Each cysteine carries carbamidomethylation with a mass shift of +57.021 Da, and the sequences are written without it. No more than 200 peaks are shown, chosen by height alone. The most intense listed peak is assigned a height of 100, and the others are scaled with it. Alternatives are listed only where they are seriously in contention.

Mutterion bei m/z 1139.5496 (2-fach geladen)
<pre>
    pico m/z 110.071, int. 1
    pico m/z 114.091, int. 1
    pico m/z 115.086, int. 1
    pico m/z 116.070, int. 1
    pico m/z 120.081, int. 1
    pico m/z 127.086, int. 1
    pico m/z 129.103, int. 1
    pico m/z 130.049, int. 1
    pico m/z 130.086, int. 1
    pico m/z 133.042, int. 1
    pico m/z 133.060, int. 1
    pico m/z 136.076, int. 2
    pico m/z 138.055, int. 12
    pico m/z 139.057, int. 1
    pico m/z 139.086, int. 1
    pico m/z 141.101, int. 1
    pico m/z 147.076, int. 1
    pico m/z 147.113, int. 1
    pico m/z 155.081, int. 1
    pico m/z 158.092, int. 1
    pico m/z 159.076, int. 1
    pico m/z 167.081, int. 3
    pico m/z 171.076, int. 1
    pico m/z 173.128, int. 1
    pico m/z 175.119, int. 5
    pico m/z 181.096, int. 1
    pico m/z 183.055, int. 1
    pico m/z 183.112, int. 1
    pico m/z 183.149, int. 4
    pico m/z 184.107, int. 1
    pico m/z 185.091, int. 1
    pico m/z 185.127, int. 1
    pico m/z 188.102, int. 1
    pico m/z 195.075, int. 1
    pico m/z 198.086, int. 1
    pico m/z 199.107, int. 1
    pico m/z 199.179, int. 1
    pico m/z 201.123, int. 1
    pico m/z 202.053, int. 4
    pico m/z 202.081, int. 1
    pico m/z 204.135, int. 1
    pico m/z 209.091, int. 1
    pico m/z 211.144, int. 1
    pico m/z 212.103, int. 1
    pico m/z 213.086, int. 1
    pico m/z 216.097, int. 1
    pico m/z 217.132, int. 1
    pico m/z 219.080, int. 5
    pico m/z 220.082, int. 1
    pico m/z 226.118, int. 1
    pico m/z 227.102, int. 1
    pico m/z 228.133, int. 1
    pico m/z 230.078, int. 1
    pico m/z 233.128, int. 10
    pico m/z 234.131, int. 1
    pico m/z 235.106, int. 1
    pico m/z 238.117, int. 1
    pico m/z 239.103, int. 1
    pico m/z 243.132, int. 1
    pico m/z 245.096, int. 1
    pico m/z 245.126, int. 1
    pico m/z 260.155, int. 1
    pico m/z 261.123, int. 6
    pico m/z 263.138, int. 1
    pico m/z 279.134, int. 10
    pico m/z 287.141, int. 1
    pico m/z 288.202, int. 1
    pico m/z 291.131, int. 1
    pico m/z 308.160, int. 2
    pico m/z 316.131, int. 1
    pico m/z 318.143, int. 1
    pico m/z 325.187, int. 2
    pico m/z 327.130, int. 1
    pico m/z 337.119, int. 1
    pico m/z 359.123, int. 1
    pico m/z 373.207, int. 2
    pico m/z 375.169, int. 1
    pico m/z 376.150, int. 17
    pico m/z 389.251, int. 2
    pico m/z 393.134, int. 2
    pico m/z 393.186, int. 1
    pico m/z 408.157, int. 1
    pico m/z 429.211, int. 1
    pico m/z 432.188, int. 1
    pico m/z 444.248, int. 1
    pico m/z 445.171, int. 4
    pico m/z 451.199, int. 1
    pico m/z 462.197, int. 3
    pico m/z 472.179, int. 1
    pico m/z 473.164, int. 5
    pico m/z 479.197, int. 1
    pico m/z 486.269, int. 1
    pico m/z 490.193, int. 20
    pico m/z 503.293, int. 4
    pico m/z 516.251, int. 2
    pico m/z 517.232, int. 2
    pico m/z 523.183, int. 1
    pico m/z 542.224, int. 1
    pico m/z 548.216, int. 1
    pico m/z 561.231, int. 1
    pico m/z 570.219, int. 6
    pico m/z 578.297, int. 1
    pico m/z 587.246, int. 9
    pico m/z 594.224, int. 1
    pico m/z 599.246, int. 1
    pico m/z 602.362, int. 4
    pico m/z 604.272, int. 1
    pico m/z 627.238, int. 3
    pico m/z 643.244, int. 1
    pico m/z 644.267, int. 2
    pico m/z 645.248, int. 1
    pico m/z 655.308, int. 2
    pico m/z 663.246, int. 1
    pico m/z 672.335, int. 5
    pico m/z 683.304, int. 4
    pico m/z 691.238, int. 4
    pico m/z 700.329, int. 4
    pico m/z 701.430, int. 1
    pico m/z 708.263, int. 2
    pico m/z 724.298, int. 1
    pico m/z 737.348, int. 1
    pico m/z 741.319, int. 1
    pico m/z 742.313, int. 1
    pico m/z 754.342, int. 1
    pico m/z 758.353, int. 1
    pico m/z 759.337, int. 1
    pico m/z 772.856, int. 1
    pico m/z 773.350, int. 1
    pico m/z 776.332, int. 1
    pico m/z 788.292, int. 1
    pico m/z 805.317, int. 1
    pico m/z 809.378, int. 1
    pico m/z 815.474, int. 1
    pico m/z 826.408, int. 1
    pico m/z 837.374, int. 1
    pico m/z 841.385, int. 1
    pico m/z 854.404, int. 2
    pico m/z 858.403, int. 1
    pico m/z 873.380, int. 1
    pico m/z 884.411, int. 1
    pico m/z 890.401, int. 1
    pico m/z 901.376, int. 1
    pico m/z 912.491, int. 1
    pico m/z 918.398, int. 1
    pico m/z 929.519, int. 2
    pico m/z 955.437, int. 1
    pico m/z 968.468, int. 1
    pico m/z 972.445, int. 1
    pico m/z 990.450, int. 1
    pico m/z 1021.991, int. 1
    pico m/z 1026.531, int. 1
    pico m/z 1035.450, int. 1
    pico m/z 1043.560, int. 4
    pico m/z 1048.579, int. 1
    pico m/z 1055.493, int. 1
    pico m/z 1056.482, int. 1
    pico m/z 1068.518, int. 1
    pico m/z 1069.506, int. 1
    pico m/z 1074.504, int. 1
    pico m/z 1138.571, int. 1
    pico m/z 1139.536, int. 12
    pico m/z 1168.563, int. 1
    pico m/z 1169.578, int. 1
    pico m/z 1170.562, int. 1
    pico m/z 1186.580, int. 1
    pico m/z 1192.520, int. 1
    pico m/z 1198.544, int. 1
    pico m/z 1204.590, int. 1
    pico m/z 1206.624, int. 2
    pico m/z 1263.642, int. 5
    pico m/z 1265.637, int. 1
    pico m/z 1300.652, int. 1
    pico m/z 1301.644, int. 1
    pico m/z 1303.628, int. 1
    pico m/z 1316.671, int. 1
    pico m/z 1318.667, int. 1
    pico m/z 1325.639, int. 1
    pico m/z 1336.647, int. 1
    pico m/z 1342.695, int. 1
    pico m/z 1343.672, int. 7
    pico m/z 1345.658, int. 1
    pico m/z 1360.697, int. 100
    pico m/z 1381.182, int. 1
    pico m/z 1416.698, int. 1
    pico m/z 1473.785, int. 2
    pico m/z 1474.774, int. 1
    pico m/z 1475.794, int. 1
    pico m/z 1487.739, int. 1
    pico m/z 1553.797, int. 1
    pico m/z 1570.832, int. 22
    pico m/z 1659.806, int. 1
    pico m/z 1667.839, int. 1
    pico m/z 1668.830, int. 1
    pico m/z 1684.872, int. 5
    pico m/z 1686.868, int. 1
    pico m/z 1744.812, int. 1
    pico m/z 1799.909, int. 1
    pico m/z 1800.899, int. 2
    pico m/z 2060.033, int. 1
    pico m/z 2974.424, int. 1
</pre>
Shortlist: {"AM(+15.99)PYDNPIPGYNNNVVNTLR": "99%"}
PTMs: oxidation on M2
Molecular formula: C99H152N28O32S
Calculated monoisotopic mass: 2277.0848 Da
Precursor mass error: -0.1 ppm
Matched intensity: 67%
Bond coverage: 18 of 19
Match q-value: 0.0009
Measured neutral mass: 2277.085 Da
Cleavage: one end was not made by the enzyme
Order not fixed by the main ion series: A1-M2
Peak identities: Imm-Y at 136.076; b2-64 at 155.081; y1-17 at 158.092; y1 at 175.119; PI-28 internal at 183.149; NP-28 internal at 184.107; NT-28 internal at 188.102; NT-18 internal at 198.086; DN-28 internal at 202.081; PI internal at 211.144; NP internal at 212.103; NT internal at 216.097; b2 at 219.080; b2 13C at 220.082; DN internal at 230.078; PY-28 internal at 233.128; PY-28 internal 13C at 234.131; M(+15.99)P internal at 245.096; PY internal at 261.123; y2 at 288.202; b3 at 316.131; PGY internal at 318.143; NPI internal at 325.187; DNP internal at 327.130; PYD internal at 376.150; y3 at 389.251; M(+15.99)PY internal at 408.157; PGYN internal at 432.188; a4 at 451.199; b4 at 479.197; y4-17 at 486.269; PYDN internal at 490.193; y4 at 503.293; M(+15.99)PYD internal at 523.183; PYDNP internal at 587.246; b5 at 594.224; y5 at 602.362; b6-64 at 644.267; y12-17(2+) at 672.335; b6-17 at 691.238; PYDNPI internal at 700.329; y6 at 701.430; b6 at 708.263; b7-64 at 741.319; b7-17 at 788.292; b7 at 805.317; y7 at 815.474; b8-64 at 854.404; b8-17 at 901.376; y8-17 at 912.491; b8 at 918.398; y8 at 929.519; y18-17(2+) at 1021.991; y9-17 at 1026.531; y9 at 1043.560; y10 at 1206.624; y11 at 1263.642; y12-18 at 1342.695; y12-17 at 1343.672; y12 at 1360.697; y13 at 1473.785; y14-17 at 1553.797; y14 at 1570.832; y15-17 at 1667.839; y15-17 13C at 1668.830; y15 at 1684.872; y16 at 1799.909; y16 13C at 1800.899; y18 at 2060.033

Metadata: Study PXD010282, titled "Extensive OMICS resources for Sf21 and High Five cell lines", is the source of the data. Species listed for the study: Spodoptera frugiperda and Trichoplusia ni. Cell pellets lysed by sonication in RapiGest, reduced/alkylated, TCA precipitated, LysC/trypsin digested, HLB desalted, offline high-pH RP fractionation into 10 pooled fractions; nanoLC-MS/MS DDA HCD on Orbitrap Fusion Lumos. Experimental condition: strain: Sf21; material: cells; extract: tryptic peptides, high pH reversed-phase prefractionated; method: MaxQuant Andromeda peak list, HCD FTMS. Protein digestion was performed with trypsin. Peaks come from MaxQuant's processed lists, in which most multiply charged fragments are given as 1+.